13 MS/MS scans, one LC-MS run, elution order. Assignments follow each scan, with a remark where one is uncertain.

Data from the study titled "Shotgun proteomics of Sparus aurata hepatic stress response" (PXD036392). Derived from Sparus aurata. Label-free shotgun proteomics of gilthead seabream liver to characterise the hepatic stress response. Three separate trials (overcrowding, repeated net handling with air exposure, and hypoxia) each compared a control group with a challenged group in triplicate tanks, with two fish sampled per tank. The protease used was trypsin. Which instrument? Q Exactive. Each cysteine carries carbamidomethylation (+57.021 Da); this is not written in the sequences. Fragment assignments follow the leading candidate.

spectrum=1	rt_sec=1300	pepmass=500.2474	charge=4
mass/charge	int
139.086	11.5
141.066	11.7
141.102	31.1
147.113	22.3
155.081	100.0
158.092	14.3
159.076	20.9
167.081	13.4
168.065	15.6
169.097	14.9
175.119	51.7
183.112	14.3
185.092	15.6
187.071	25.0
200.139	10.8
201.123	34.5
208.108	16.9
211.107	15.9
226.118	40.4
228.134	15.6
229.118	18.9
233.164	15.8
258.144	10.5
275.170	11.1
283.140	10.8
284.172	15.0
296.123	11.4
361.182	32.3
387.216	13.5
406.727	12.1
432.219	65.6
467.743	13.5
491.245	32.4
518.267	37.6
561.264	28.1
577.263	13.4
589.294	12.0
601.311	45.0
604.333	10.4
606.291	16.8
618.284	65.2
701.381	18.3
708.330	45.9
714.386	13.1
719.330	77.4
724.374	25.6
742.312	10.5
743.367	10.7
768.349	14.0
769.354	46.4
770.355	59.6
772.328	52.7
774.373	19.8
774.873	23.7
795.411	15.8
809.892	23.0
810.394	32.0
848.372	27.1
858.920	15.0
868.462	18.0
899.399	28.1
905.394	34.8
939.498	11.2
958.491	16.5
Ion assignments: no assignments
Peptide matches: unidentified

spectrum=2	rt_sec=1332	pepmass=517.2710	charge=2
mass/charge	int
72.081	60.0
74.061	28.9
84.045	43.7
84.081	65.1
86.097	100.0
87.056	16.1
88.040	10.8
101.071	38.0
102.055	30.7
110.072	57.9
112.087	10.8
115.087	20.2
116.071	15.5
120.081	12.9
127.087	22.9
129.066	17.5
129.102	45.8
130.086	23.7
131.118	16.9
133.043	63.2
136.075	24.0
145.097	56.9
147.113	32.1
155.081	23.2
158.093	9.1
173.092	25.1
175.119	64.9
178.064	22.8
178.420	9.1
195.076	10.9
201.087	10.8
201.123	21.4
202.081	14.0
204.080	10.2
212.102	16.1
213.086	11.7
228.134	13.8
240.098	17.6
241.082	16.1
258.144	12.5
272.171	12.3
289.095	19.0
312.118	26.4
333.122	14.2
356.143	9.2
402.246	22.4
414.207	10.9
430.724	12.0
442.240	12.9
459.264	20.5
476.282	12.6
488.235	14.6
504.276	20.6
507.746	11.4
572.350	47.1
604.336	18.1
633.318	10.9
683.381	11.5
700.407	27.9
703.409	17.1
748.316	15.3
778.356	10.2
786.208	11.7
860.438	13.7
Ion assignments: y1+ = 175.119; y3+ = 402.246; y5+ = 572.350; y6+ = 700.407; y7+ = 860.438; y7++ = 430.724; b2+ = 173.092; b3+ = 333.122; y1-NH3+ = 158.093; y6-NH3+ = 683.381; b2-H2O+ = 155.081; a1+ = 74.061; a2+ = 145.097; imm. V = 72.081; imm. Q-NH3 = 84.045; imm. L/I = 86.097; imm. Q = 101.071; imm. R-NH3 = 112.087; imm. C(cam) = 133.043
Peptide matches:
1. TACQGLVQR as its M+1 isotope (90%)
PTMs: only the fixed ones
Molecular formula: C41H73N15O14S
Bonds covered: 5 of 8
Protein's organism: Sparus aurata

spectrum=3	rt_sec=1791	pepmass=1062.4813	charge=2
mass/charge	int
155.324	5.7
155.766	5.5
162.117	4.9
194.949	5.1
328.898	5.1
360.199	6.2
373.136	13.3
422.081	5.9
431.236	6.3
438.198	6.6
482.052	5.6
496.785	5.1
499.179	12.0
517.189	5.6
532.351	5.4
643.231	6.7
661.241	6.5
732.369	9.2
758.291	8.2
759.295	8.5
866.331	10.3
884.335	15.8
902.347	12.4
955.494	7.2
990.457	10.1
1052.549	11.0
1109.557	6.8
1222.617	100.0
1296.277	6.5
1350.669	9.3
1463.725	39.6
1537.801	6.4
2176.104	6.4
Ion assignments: y3+ = 360.199; y4+ = 431.236; y10+ = 955.494; y11+ = 1052.549; y12+ = 1109.557; y13+ = 1222.617; y15+ = 1350.669; y16+ = 1463.725; y16++ = 732.369; y22++ = 990.457; b6+ = 517.189; b8+ = 661.241; b11+ = 902.347; b6-H2O+ = 499.179; b8-H2O+ = 643.231; b11-H2O+ = 884.335; internal-P(+15.99)GSD = 373.136; internal-P(+15.99)GPP(+15.99)G = 438.198
Peptide matches:
1. GSP(+15.99)GSDGSP(+15.99)GAP(+15.99)GPP(+15.99)GPSGIAGQR (35%)

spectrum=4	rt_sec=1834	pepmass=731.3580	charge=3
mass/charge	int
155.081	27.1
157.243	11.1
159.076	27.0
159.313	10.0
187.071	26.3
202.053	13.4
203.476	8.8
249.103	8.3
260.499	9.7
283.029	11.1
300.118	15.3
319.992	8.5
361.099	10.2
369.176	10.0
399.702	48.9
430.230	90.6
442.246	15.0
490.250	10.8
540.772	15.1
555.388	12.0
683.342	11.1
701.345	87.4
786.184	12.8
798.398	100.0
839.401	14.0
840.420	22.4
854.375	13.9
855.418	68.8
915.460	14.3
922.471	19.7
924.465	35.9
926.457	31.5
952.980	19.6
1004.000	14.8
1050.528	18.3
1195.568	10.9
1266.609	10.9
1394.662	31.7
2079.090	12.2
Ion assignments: y4+ = 430.230; y7+ = 701.345; y8+ = 798.398; y8++ = 399.702; y9+ = 855.418; y10+ = 926.457; y18++ = 840.420; y20++ = 924.465; y21++ = 952.980; b2+ = 187.071; b9+ = 839.401; b13+ = 1195.568; b14+ = 1266.609; b16+ = 1394.662; y7-H2O+ = 683.342; y11-H2O++ = 490.250; y20-H2O++ = 915.460; a2+ = 159.076; internal-GP = 155.081; internal-P(+15.99)GE = 300.118; internal-PP(+15.99)GT = 369.176
Peptide matches:
1. GETGPAGRP(+15.99)GELGAAGPP(+15.99)GTPGEK (35%)

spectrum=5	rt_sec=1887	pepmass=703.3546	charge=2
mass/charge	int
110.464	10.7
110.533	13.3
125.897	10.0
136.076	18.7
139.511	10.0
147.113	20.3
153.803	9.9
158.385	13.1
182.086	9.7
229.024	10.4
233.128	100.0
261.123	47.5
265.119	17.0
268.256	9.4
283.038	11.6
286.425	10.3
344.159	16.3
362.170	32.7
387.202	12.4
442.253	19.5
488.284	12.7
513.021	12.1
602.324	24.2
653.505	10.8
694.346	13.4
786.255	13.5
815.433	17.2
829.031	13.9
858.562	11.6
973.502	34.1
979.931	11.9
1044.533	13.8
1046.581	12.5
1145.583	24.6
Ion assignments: y1+ = 147.113; y4+ = 488.284; y5+ = 602.324; y7+ = 815.433; y9+ = 973.502; y10+ = 1044.533; y11+ = 1145.583; b2+ = 261.123; b3+ = 362.170; b3-H2O+ = 344.159; a2+ = 233.128; parent-H2O++ = 694.346; internal-YT = 265.119; imm. Y = 136.076
Peptide matches:
1. PYTASANVNNNLK (99%)
PTMs: none
Molecular formula: C60H96N18O21
Bonds covered: 7 of 12
Protein's organism: Sparus aurata

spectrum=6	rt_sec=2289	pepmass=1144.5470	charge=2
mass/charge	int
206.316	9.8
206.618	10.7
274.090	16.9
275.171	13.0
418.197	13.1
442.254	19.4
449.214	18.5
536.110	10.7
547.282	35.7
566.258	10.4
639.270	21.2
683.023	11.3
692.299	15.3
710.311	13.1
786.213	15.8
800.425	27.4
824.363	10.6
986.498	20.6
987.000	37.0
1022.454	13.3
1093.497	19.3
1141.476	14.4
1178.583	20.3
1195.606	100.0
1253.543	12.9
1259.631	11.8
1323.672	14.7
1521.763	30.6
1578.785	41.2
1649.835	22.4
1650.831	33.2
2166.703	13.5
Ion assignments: y3+ = 275.171; y6+ = 547.282; y9+ = 800.425; y13+ = 1195.606; y15+ = 1323.672; y17+ = 1521.763; y18+ = 1578.785; y19+ = 1649.835; y23++ = 986.498; b8+ = 639.270; b9+ = 710.311; b13+ = 1022.454; b14+ = 1093.497; y13-NH3+ = 1178.583; b9-H2O+ = 692.299; y23++ isotope = 987.000; y19+ isotope = 1650.831
Peptide matches:
1. GDSGPPGAAGPTGAP(+15.99)GPQGPVGNTGAK (35%)

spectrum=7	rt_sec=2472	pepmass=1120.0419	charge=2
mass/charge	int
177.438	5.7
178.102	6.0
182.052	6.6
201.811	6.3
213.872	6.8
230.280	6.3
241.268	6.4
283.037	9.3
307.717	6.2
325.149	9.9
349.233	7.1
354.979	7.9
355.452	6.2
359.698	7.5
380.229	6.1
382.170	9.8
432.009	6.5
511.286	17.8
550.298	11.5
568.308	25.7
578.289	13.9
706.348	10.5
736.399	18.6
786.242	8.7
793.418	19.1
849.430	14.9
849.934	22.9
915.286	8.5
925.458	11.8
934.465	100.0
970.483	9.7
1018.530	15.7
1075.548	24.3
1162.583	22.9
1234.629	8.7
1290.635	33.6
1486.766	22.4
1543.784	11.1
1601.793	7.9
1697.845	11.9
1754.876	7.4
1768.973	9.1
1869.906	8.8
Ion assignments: y5+ = 511.286; y6+ = 568.308; y8+ = 736.399; y9+ = 793.418; y11+ = 1018.530; y12+ = 1075.548; y13+ = 1162.583; y15+ = 1290.635; y17+ = 1486.766; y18+ = 1543.784; y20+ = 1697.845; y20++ = 849.430; y21+ = 1754.876; y22++ = 934.465; y22-H2O++ = 925.458; internal-P(+15.99)GPG = 325.149; internal-P(+15.99)GPGG = 382.170; y20++ isotope = 849.934
Peptide matches:
1. GDAGAP(+15.99)GPGGPVGASGPQGPAGPP(+15.99)GPK (60%)
2. GDAGAP(+15.99)GPGGPVGASGPQGPAGP(+15.99)PGPK (10%)
The peaks do not settle the modification site.

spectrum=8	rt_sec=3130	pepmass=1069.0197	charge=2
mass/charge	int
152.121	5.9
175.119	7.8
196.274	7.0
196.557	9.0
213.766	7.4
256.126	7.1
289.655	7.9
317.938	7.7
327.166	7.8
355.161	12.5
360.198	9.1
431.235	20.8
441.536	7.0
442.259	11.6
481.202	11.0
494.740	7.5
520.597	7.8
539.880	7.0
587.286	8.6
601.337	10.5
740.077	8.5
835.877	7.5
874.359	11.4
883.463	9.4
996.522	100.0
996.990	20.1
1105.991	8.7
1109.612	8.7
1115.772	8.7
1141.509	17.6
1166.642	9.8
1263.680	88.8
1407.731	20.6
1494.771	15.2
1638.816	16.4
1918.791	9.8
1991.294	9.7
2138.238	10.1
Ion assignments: y1+ = 175.119; y3+ = 360.198; y4+ = 431.235; y6+ = 601.337; y10+ = 996.522; y11+ = 1109.612; y13+ = 1263.680; y15+ = 1407.731; y16+ = 1494.771; y18+ = 1638.816; y22++ = 996.990; b11+ = 874.359; b14+ = 1141.509; b6-H2O+ = 481.202; internal-PGAE = 355.161
Peptide matches:
1. GSPGAEGSSGSPGLP(+15.99)GPQGIAGQR (75%)

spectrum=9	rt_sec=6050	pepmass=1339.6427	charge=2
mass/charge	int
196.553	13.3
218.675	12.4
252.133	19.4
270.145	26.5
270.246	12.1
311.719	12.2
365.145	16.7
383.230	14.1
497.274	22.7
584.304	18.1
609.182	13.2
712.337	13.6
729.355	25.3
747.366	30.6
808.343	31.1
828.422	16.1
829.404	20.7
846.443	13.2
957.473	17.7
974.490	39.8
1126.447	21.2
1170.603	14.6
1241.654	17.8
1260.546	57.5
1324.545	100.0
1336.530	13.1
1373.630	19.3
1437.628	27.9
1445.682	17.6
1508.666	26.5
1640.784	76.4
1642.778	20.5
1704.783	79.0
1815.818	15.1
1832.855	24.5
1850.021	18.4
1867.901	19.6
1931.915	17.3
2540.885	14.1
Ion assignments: y7+ = 808.343; y10+ = 1126.447; y12+ = 1324.545; y13+ = 1437.628; y14+ = 1508.666; y16+ = 1704.783; y17+ = 1832.855; y18+ = 1931.915; b3+ = 270.145; b4+ = 383.230; b5+ = 497.274; b6+ = 584.304; b7+ = 747.366; b8+ = 846.443; b9+ = 974.490; b11+ = 1170.603; b12+ = 1241.654; y12-CH4SO+ = 1260.546; y13-CH4SO+ = 1373.630; y16-CH4SO+ = 1640.784; y17-NH3+ = 1815.818; b3-H2O+ = 252.133; b7-H2O+ = 729.355; b8-H2O+ = 828.422; b8-NH3+ = 829.404; b9-NH3+ = 957.473; internal-NSY = 365.145
Peptide matches:
1. PATLNSYVQPVALPTSCAPAGTM(+15.99)CR (70%)
2. PATLNSYVQPVALPTSCAP(+15.99)AGTMCR (25%)
The peaks do not settle the modification site.

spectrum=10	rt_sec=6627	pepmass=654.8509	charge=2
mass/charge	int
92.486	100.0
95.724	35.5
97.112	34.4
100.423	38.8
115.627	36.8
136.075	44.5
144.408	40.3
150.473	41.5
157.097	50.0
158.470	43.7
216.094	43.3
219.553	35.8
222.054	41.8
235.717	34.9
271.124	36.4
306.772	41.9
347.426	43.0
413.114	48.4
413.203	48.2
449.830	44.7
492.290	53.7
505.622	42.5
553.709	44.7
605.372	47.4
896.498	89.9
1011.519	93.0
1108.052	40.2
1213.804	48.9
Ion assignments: y4+ = 492.290; y5+ = 605.372; y7+ = 896.498; y8+ = 1011.519; b4+ = 413.203; a2+ = 157.097; imm. Y = 136.075
Peptide matches:
1. PSLDYQLGFIR (85%)
PTMs: none
Molecular formula: C61H93N15O17
Bonds covered: 4 of 10
Protein's organism: Sparus aurata

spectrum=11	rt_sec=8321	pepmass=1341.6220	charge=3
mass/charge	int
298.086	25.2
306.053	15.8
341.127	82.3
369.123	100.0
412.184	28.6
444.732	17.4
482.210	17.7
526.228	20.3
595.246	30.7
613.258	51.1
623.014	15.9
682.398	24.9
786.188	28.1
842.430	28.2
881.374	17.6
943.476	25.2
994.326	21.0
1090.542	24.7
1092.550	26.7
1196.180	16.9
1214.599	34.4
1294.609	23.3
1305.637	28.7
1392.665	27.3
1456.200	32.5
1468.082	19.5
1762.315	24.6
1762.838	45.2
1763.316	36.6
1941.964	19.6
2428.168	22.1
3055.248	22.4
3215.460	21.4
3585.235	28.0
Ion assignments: y6+ = 682.398; y7+ = 842.430; y8+ = 943.476; y9+ = 1090.542; y12+ = 1305.637; y13+ = 1392.665; y22+ = 2428.168; y22++ = 1214.599; y23++ = 1294.609; y32++ = 1762.838; internal-PEGQ = 412.184; internal-PEGQN = 526.228; internal-PEGQNS = 613.258
Peptide matches:
1. CPGALPEGQNSPQVCPYGLYAEQ(+0.98)LSGSAFTCPRPANK (70%)
2. CPGALPEGQNSPQVCPYGLYAEQLSGSAFTCPRPANK as its M+1 isotope (10%)
The extra dalton could be deamidation or an isotope peak.

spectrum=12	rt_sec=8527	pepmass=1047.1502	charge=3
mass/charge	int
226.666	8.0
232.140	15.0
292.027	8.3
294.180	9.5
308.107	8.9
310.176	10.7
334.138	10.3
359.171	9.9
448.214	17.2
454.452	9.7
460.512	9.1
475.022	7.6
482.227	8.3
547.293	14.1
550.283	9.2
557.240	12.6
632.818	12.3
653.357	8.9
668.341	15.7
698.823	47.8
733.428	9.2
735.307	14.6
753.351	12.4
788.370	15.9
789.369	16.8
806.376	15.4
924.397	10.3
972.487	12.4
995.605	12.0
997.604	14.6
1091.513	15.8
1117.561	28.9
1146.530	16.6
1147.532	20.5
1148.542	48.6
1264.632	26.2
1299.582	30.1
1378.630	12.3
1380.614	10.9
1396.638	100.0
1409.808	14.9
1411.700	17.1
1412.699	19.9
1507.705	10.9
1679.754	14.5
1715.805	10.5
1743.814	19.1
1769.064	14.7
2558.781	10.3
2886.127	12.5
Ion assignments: y2+ = 310.176; y11+ = 1299.582; y12+ = 1396.638; y12++ = 698.823; b7+ = 806.376; b10+ = 1117.561; b11+ = 1264.632; b11++ = 632.818; b12+ = 1411.700; b15+ = 1743.814; y12-H2O+ = 1378.630; b7-H2O+ = 788.370; b10-H2O++ = 550.283; internal-FC = 308.107; b12+ isotope = 1412.699
Peptide matches:
1. N(+0.98)GRYNLSPTIFFCATPPDDGNLSQYYK (65%)
2. NGRYN(+0.98)LSPTIFFCATPPDDGNLSQYYK (15%)
The peaks do not settle the modification site.

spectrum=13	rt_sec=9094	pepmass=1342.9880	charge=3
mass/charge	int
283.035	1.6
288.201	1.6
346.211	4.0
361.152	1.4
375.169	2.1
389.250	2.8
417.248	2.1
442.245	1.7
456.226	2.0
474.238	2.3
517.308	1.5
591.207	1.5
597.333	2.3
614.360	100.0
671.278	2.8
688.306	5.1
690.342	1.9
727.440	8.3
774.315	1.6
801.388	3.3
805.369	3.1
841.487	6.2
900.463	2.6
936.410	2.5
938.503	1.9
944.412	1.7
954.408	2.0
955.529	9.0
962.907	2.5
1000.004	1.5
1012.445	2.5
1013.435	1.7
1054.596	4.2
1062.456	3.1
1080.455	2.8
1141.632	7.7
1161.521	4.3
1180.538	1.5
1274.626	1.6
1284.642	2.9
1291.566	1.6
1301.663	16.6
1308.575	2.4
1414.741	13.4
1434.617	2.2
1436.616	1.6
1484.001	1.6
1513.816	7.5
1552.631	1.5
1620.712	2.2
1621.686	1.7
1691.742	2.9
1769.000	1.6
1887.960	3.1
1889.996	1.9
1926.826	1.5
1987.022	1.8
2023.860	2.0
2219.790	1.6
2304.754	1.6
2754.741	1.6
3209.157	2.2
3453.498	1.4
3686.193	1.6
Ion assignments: y2+ = 288.201; y3+ = 389.250; y4+ = 517.308; y5+ = 614.360; y6+ = 727.440; y7+ = 841.487; y8+ = 955.529; y9+ = 1054.596; y10+ = 1141.632; y11+ = 1301.663; y12+ = 1414.741; y13+ = 1513.816; y16+ = 1887.960; y17+ = 1987.022; b3+ = 346.211; b4+ = 417.248; b7+ = 690.342; b8+ = 805.369; y5-NH3+ = 597.333; y8-NH3+ = 938.503; y11-NH3+ = 1284.642; internal-VCT = 361.152; internal-CTL = 375.169; internal-VCTL = 474.238
Peptide matches:
1. FVVASGEDM(+15.99)GSVEDESVDAVVCTLVLCSVNNIPQTLR as its M+1 isotope (90%)
PTMs: oxidation on M9
Molecular formula: C169H277N45O62S3
Bonds covered: 18 of 36
Protein's organism: Sparus aurata